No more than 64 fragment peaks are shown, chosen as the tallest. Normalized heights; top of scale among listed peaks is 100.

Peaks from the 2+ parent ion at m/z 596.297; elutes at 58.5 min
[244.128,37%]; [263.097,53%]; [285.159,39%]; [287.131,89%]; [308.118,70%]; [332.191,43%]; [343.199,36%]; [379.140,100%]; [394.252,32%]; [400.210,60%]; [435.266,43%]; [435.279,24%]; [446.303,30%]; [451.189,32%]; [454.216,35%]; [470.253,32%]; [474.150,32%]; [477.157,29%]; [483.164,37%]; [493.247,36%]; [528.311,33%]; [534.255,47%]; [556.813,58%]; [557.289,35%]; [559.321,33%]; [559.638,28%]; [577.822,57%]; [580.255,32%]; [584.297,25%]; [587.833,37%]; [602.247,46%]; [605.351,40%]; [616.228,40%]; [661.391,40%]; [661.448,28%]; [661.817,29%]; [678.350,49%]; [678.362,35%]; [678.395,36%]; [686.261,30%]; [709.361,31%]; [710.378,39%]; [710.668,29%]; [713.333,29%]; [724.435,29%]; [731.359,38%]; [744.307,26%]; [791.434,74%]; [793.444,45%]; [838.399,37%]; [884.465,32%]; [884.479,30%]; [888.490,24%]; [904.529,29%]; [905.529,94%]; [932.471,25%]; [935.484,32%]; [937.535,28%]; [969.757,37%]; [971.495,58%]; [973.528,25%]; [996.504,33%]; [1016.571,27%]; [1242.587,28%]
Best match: [Carbamidomethyl]-YSC[Carbamidomethyl]FALFVK
P(correct): 35%
Labelled peaks: 308.118 (b2), 686.261 (b5), 724.435 (y6), 884.465 (y7), 971.495 (y8)

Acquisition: The sample under study is from Homo sapiens. Recorded for this sample: strain: FreeStyle 293-F; material: cells; treatment: biotinylated GCGR agonist; dose: 1 µM; time: 10 min. Cleavage enzyme: trypsin.